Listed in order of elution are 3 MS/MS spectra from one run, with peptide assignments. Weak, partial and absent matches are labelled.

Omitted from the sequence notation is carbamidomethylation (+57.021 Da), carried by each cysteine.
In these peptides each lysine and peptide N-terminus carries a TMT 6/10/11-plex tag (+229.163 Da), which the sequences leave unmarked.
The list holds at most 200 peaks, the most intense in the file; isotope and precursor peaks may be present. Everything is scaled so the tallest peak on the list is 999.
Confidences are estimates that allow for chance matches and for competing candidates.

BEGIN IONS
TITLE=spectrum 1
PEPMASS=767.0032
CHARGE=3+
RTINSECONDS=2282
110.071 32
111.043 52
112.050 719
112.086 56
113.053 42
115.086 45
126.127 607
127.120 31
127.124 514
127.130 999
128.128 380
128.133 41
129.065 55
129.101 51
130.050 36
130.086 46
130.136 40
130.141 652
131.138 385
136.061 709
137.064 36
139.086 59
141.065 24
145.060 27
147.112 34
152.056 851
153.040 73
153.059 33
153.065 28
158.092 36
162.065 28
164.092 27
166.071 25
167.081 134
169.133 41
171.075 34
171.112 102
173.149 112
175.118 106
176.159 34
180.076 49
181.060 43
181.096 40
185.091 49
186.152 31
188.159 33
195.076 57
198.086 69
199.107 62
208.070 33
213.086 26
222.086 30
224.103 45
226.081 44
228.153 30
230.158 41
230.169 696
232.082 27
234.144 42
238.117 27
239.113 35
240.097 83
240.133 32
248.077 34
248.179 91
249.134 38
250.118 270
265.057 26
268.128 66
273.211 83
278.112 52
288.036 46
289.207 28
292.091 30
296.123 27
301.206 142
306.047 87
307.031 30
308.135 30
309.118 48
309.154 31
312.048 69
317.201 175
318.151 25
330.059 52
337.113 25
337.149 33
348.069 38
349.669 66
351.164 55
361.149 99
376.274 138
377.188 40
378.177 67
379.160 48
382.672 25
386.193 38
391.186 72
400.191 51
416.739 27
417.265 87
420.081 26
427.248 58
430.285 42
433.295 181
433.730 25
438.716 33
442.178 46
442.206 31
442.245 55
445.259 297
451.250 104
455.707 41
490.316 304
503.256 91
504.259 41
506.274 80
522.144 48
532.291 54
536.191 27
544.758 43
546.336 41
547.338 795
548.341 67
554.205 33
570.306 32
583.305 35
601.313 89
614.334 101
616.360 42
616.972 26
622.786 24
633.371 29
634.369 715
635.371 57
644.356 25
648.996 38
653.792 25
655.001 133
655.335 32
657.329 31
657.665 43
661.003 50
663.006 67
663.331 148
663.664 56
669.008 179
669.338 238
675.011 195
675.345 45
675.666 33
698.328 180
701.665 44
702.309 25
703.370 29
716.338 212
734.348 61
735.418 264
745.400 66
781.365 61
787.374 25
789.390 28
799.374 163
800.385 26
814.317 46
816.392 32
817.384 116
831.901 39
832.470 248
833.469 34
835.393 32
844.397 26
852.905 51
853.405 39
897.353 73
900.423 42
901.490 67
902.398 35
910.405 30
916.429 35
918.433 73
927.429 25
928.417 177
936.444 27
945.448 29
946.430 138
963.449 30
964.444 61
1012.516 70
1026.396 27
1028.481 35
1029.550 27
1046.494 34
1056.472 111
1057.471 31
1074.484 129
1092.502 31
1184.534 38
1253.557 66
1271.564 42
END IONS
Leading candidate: SQSS(+79.97)DTEQQS(+79.97)PTSGGGK [75%] or SQSSDT(+79.97)EQQS(+79.97)PTSGGGK [20%]
Too few site-determining ions to place the modification firmly.
Measured neutral mass: 2297.988 Da
Identified fragments (best match): reporter ion 126.127, reporter ion 127.120, reporter ion 127.124, reporter ion 127.130, reporter ion 128.128, reporter ion 128.133, reporter ion 130.136, reporter ion 130.141, reporter ion 131.138, cleaved tag 230.169, a(1) 289.207, b(1) 317.201, y(1) 376.274, y(7)²⁺ 416.739, a(2) 417.265, b(2)-H2O 427.248, y(2) 433.295, b(2) 445.259, y(8)-H3PO4²⁺ 451.250, y(3) 490.316, b(3) 532.291, y(4) 547.338, y(4) 13C 548.341, b(4)-H3PO4 601.313, y(5)-H2O 616.360, y(5) 634.369, y(5) 13C 635.371, b(5)-H3PO4 716.338, y(6) 735.418, b(5) 814.317, b(6)-H3PO4 817.384, y(7) 832.470, y(7) 13C 833.469, b(6)-H2O 897.353, y(8)-H3PO4 901.490, b(7)-H3PO4 946.430, b(7)-H2O 1026.396, y(9)-H3PO4 1029.550, b(8)-H3PO4 1074.484

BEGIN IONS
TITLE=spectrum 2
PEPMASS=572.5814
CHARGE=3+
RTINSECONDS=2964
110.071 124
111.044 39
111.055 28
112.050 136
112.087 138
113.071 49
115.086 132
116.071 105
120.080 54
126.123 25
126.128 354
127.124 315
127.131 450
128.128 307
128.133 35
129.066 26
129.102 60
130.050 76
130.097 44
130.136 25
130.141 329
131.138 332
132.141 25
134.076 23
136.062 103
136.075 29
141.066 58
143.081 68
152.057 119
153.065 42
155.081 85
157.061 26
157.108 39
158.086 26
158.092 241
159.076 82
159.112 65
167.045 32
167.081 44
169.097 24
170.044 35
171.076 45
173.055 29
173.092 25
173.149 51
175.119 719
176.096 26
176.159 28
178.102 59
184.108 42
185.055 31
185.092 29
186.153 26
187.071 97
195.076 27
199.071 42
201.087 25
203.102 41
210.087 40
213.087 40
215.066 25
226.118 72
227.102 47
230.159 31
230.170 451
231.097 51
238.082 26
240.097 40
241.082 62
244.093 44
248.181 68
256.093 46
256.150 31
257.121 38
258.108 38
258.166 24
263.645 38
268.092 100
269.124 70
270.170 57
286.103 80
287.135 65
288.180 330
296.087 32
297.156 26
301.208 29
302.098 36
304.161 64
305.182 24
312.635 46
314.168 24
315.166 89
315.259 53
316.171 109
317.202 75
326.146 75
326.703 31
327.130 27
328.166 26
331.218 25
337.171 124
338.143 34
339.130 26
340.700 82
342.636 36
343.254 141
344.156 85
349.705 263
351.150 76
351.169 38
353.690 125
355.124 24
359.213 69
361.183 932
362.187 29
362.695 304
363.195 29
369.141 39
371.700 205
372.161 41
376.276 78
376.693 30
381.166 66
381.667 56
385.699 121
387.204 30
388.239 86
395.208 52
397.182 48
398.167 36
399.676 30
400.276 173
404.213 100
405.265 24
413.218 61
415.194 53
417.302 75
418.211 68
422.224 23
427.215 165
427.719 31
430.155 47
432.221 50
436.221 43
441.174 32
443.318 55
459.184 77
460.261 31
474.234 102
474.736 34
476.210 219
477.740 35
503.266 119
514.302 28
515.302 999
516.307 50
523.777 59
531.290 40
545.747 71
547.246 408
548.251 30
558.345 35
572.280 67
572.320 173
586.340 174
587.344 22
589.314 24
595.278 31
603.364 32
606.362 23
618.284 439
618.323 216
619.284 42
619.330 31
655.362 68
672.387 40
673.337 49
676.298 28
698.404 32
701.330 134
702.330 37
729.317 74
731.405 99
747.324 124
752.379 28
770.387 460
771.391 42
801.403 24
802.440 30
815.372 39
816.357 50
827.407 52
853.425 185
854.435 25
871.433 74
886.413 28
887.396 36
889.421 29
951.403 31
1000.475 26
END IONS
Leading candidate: LGDAS(+79.97)DTEAADGER [95%]
Chemical formula: C62[13C]4H108N18[15N]O32P; Measured neutral mass: 1714.722 Da
Identified fragments: R-NH3 immonium 112.087, int. AA-CO 115.086, reporter ion 126.123, reporter ion 126.128, reporter ion 127.124, reporter ion 127.131, reporter ion 128.128, reporter ion 128.133, reporter ion 130.136, reporter ion 130.141, reporter ion 131.138, reporter ion 13C 132.141, int. AA 143.081, y(1)-H2O 157.108, y(1)-NH3 158.092, int. DA-CO 159.076, int. GD 173.055, int. EA-CO 173.092, y(1) 175.119, int. DA 187.071, int. EA 201.087, int. TE-CO 203.102, int. TE-H2O 213.087, cleaved tag 230.170, int. TE 231.097, int. GDA 244.093, int. AAD 258.108, y(2)-NH3 287.135, int. DGE 302.098, y(2) 304.161, a(1) 315.259, b(1) 343.254, y(3)-NH3 344.156, y(3) 361.183, y(3) 13C 362.187, b(2) 400.276, y(4)-NH3 459.184, y(4) 476.210, b(3) 515.302, b(3) 13C 516.307, y(5) 547.246, y(5) 13C 548.251, a(4) 558.345, b(4) 586.340, b(4) 13C 587.344, y(6) 618.284, y(6) 13C 619.284, b(5)-H3PO4 655.362, y(7)-H2O 729.317, y(7) 747.324, b(6)-H3PO4 770.387, b(6)-H3PO4 13C 771.391, b(7)-H3PO4 871.433, b(7)-H2O 951.403, b(8)-H3PO4 1000.475

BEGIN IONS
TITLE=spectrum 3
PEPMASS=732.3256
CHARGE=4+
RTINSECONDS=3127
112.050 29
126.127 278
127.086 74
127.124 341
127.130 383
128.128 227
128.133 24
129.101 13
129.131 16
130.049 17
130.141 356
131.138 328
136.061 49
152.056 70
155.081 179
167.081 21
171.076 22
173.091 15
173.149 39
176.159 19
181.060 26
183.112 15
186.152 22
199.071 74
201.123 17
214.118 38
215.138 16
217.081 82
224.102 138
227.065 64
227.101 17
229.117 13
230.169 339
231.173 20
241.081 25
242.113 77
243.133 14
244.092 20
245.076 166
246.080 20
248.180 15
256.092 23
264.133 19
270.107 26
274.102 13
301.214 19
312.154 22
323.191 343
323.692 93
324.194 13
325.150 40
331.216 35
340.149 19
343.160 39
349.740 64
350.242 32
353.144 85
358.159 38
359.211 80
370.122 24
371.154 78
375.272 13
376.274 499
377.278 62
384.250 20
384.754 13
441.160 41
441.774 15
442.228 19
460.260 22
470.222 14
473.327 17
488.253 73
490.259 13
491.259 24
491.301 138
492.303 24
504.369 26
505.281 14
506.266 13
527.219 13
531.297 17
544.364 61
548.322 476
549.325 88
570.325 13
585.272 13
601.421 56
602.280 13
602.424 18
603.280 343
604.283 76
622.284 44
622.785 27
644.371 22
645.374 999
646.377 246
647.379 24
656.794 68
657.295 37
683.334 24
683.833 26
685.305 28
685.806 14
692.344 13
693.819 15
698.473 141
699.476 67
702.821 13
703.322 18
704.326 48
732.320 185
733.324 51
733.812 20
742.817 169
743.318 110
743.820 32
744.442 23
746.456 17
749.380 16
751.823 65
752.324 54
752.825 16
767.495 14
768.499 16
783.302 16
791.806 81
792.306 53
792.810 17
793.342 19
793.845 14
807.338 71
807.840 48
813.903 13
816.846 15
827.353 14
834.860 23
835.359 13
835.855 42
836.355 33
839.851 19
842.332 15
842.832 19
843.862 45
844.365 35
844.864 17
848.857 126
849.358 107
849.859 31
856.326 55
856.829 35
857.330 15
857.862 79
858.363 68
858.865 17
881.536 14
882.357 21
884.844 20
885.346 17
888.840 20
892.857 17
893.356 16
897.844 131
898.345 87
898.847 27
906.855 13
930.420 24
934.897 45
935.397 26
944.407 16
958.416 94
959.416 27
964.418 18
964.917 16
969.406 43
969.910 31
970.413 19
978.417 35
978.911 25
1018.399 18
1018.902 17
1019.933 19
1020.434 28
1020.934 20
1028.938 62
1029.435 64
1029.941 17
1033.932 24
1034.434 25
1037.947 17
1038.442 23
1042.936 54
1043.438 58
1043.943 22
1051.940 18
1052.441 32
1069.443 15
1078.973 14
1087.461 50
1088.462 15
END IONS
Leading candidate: EEDEPEERS(+79.97)GDETPGSEVPGDK [99%]
Chemical formula: C111[13C]8H187N28[15N]2O53P; Measured neutral mass: 2925.273 Da
Identified fragments: reporter ion 126.127, int. PG-CO 127.086, reporter ion 127.124, reporter ion 127.130, reporter ion 128.128, reporter ion 128.133, reporter ion 129.131, reporter ion 130.141, reporter ion 131.138, int. PG 155.081, int. SE-H2O 199.071, int. EV-CO 201.123, int. SE 217.081, int. PGS-H2O 224.102, int. ED-H2O 227.065, int. EP 227.101, int. EV 229.117, cleaved tag 230.169, cleaved tag 13C 231.173, int. PGS 242.113, int. ED 245.076, int. ED 13C 246.080, int. GSE-H2O 256.092, int. PGD 270.107, int. GSE 274.102, y(4)²⁺ 323.191, y(4)²⁺ 13C 323.692, y(4)²⁺ 13C2 324.194, a(1) 331.216, int. TPGS 343.160, b(1) 359.211, int. PGSE 371.154, y(1) 376.274, y(1) 13C 377.278, a(2) 460.260, int. PGSEV 470.222, b(2) 488.253, y(2) 491.301, y(2) 13C 492.303, y(3)-NH3 531.297, y(3) 548.322, y(3) 13C 549.325, b(3)-H2O 585.272, b(3) 603.280, b(3) 13C 604.283, b(8)²⁺ 622.284, b(8)²⁺ 13C 622.785, y(4) 645.374, y(4) 13C 646.377, y(4) 13C2 647.379, b(9)-H3PO4²⁺ 656.794, b(9)-H3PO4²⁺ 13C 657.295, b(10)-H3PO4²⁺ 685.305, b(10)-H3PO4²⁺ 13C 685.806, precursor⁴⁺ 732.320, b(11)-H3PO4²⁺ 742.817, b(11)-H3PO4²⁺ 13C 743.318, b(11)-H3PO4²⁺ 13C2 743.820, y(5) 744.442, b(11)²⁺ 791.806, b(11)²⁺ 13C 792.306, b(11)²⁺ 13C2 792.810, b(12)-H3PO4²⁺ 807.338, b(12)-H3PO4²⁺ 13C 807.840, b(12)²⁺ 856.326, b(12)²⁺ 13C 856.829, b(12)²⁺ 13C2 857.330, b(13)-H3PO4²⁺ 857.862, b(13)-H3PO4²⁺ 13C 858.363, b(13)-H3PO4²⁺ 13C2 858.865, b(13)-H2O²⁺ 897.844, b(13)-H2O²⁺ 13C 898.345, b(13)-H2O²⁺ 13C2 898.847, b(13)²⁺ 906.855, a(6) 930.420, b(15)-H3PO4²⁺ 934.897, b(15)-H3PO4²⁺ 13C 935.397, b(6) 958.416, b(6) 13C 959.416, b(16)-H3PO4²⁺ 978.417, b(16)-H3PO4²⁺ 13C 978.911, b(16)-H2O²⁺ 1018.399, b(16)-H2O²⁺ 13C 1018.902, b(17)-H3PO4²⁺ 1042.936, b(17)-H3PO4²⁺ 13C 1043.438, b(17)-H3PO4²⁺ 13C2 1043.943, b(7)-H2O 1069.443, b(7) 1087.461, b(7) 13C 1088.462

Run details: Sample source (organism): Homo sapiens. Proteolysis was carried out with trypsin. MS instrument: Q Exactive.